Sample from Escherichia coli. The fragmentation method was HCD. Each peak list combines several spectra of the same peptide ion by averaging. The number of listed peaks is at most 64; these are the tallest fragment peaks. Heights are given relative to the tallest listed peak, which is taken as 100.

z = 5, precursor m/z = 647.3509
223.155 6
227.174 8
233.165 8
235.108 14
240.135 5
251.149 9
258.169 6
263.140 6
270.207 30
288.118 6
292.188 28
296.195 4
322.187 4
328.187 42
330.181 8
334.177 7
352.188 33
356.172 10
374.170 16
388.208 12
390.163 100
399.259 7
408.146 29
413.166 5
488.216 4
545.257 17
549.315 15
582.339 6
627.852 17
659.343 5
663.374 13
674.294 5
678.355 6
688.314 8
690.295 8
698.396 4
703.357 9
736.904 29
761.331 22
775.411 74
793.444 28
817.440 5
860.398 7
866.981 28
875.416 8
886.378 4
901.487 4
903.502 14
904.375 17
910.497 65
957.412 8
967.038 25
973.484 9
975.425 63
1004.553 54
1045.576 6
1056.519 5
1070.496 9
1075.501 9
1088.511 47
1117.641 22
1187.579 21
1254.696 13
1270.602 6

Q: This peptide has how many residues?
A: Residue count: 28.

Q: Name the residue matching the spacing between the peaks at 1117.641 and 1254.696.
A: Delta = 137.055; match: histidine (H) (residue mass 137.059).

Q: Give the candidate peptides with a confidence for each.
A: IVDVSEKESEALLSFLFAHITKPEFQVR - confident, 99%

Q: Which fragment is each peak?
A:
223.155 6 int. HI-CO
227.174 8 int. LL
233.165 8 none
235.108 14 int. SF
240.135 5 none
251.149 9 int. HI
258.169 6 none
263.140 6 none
270.207 30 none
288.118 6 int. SEA
292.188 28 none
296.195 4 none
322.187 4 int. AHI
328.187 42 b3
330.181 8 none
334.177 7 none
352.188 33 none
356.172 10 int. FAH
374.170 16 int. PEF
388.208 12 y6²⁺
390.163 100 none
399.259 7 none
408.146 29 none
413.166 5 none
488.216 4 none
545.257 17 none
549.315 15 y4
582.339 6 none
627.852 17 y10²⁺
659.343 5 none
663.374 13 y11²⁺
674.294 5 none
678.355 6 y5
688.314 8 none
690.295 8 none
698.396 4 none
703.357 9 none
736.904 29 y12²⁺
761.331 22 none
775.411 74 y6
793.444 28 y13²⁺
817.440 5 none
860.398 7 none
866.981 28 y14²⁺
875.416 8 none
886.378 4 none
901.487 4 y15-H2O²⁺
903.502 14 y7
904.375 17 none
910.497 65 y15²⁺
957.412 8 none
967.038 25 y16²⁺
973.484 9 none
975.425 63 none
1004.553 54 y8
1045.576 6 none
1056.519 5 none
1070.496 9 none
1075.501 9 none
1088.511 47 none
1117.641 22 y9
1187.579 21 b11
1254.696 13 y10
1270.602 6 none

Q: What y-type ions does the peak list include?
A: y4, y5, y6, y7, y8, y9, y10, y11, y12, y13, y14, y15 and y16.

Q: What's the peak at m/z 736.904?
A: m/z 736.904 = y12²⁺; the last 12 residues (FAHITKPEFQVR), charge 2+.

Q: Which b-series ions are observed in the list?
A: b3 and b11.

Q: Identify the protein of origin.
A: Alpha-ketoglutarate-dependent taurine dioxygenase (tauD, P37610), residues 210 to 237.